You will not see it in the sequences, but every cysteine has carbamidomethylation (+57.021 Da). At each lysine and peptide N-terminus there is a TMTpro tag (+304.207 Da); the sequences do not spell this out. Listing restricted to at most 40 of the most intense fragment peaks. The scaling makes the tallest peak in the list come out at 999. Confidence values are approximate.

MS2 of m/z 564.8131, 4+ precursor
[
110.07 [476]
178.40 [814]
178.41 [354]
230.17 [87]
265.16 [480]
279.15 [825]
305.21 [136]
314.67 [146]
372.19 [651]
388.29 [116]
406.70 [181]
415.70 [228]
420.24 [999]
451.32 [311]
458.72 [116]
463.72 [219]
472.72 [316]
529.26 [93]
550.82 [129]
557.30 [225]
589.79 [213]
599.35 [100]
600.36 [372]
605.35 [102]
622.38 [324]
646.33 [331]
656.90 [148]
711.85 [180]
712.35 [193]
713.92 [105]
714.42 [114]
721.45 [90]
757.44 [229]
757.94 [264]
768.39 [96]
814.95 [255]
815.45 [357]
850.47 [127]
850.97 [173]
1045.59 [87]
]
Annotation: -
Ranking: not identified
Neutral mass: 2255.223 Da

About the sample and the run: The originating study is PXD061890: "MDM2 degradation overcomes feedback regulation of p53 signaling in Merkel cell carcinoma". Species sampled: Homo sapiens. Digestion of the proteins employed trypsin. Instrument: Orbitrap Fusion Lumos; fragmentation: HCD.